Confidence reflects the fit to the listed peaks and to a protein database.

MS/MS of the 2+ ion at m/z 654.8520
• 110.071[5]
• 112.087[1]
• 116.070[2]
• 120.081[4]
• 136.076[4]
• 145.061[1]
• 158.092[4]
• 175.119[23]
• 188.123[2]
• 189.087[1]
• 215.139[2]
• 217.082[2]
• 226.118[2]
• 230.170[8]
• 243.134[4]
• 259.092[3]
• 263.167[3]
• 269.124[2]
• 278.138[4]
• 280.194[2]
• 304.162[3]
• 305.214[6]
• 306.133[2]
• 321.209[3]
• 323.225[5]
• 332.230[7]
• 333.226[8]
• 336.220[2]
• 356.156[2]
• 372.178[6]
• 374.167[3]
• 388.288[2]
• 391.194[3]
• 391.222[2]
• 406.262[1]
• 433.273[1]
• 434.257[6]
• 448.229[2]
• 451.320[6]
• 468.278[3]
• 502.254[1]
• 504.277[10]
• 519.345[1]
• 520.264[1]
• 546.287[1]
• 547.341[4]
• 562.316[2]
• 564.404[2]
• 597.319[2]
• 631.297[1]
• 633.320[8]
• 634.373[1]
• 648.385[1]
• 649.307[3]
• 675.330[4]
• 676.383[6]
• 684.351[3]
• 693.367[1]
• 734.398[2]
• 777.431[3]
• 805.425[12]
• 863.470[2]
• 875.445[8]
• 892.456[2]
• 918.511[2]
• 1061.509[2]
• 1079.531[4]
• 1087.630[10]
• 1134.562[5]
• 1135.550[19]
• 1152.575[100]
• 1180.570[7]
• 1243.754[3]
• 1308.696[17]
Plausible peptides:
* [TMTpro]-ELEEISER - 0.50
* [TMTpro]-ELEELSER - 0.50
Leucine and isoleucine cannot be told apart here.
Observed mass: 1307.689 Da
Labelled peaks for the leading candidate: 175.119: y1, 304.162: y2, 391.194: y3, 504.277: y4, 633.320: y5, 875.445: y7, 434.257: b1, 547.341: b2, 676.383: b3, 805.425: b4, 918.511: b5, 158.092: y1-NH3, 374.167: y3-NH3, 406.262: a1, 519.345: a2, 648.385: a3, 777.431: a4, 1308.696: precursor, 372.178: LEE internal, 112.087: immonium R-NH3, 305.214: intact tag
Likely co-fragmented peptide: [TMTpro]-TIDEELER/2 at m/z 654.85, with 546.287: y4, 634.373: b3, 675.330: y5, 892.456: b5

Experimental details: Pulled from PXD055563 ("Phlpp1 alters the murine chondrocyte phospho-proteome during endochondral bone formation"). Origin (species): Mus musculus. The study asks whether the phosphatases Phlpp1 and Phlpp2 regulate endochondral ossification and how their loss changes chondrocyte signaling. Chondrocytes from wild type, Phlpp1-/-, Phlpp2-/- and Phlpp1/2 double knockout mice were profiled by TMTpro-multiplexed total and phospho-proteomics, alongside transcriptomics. Conditions of this sample: material: chondrocytes; extract: total protein (unenriched); fraction: 06. The proteins were cleaved with trypsin. MS instrument: Orbitrap Fusion Lumos.